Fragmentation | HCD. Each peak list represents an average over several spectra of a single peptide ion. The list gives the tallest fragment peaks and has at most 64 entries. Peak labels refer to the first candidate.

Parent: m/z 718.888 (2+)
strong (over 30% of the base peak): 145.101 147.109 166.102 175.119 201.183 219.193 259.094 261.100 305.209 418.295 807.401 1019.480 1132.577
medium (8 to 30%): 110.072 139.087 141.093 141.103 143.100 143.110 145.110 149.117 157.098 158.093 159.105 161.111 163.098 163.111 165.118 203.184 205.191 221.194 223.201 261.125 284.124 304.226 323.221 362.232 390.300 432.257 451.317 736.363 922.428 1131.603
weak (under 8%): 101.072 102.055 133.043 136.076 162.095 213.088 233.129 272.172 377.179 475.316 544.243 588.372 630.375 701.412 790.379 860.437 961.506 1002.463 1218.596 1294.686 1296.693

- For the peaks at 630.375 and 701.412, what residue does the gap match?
  A residue mass of 71.037, that of alanine (A), matches the observed gap of 71.037.

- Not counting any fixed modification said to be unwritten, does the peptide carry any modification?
  Yes, record an iTRAQ 8-plex tag on the N-terminus.

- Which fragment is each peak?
  imm(Y) = 136.076 | y(1)-NH3 = 158.093 | y(1) = 175.119 | internal PDA = 284.124 | cleaved tag = 305.209 | y(3) = 377.179 | a(1) = 390.300 | b(1) = 418.295 | internal PDAPY = 544.243 | b(3) = 630.375 | b(4) = 701.412 | y(6) = 736.363 | y(7)-NH3 = 790.379 | y(7) = 807.401 | y(8) = 922.428 | y(9)-NH3 = 1002.463 | y(9) = 1019.480

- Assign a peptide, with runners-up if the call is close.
  * (+304.21)-LPDAPYVSDR (99%)

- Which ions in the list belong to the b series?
  b1, b3 and b4.

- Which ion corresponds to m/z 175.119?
  The peak at m/z 175.119 is assigned to y(1), which represents the last residue (R), charge 1+.

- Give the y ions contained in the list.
  y1, y3, y6, y7, y8 and y9.